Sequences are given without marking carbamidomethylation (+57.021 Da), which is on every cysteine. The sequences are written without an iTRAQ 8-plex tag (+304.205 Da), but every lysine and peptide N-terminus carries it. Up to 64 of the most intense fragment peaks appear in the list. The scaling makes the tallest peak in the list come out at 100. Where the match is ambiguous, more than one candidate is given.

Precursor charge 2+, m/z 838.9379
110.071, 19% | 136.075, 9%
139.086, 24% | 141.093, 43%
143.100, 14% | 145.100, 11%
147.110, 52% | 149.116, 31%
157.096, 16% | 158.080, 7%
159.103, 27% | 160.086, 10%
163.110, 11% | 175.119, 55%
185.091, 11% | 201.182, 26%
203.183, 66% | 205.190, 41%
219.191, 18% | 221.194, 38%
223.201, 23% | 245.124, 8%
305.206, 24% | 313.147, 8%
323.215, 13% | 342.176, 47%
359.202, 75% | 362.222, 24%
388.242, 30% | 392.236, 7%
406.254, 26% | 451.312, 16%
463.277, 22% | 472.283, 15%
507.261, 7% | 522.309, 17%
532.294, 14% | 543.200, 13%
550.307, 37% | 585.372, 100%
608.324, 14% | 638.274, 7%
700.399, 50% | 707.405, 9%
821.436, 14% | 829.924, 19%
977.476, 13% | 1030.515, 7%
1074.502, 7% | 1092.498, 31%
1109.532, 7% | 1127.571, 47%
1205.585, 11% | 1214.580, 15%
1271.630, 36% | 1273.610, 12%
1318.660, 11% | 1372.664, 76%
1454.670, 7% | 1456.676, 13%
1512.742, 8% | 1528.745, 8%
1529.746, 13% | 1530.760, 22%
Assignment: TGSPSQDDIIPSR
Conf.: very strong, 99%
Modified residues: only the fixed ones
Molecular formula: C63[13C]7H117N20[15N]O26
Monoisotopic mass: 1675.8684 Da
Share of listed intensity explained: 47%
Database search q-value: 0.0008
Protein match: MAM domain-containing protein (C7M84_015675, A0A423SPZ7)
Taxon: Penaeus vannamei
Residues the ladder does not order: S5-D7, P11-S12
Peak annotations:
internal SP-CO: 157.096
y1: 175.119
internal SP: 185.091
y2-NH3: 245.124
internal PSQ: 313.147
y3-NH3: 342.176
y3: 359.202
b1: 406.254
b2: 463.277
y4: 472.283
a3: 522.309
b3-H2O: 532.294
internal PSQDD: 543.200
b3: 550.307
y5: 585.372
y6: 700.399
precursor-H2O²⁺: 829.924
b7: 977.476
y9: 1030.515
b8-H2O: 1074.502
b8: 1092.498
y10-H2O: 1109.532
y10: 1127.571
b9: 1205.585
y11: 1214.580
y12: 1271.630
b10: 1318.660

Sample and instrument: This sample is of Penaeus vannamei origin. Experimental condition: material: hepatopancreas; treatment: white spot syndrome virus infection; time: 12 h post infection. The protease used was trypsin. The instrument used was Q Exactive HF.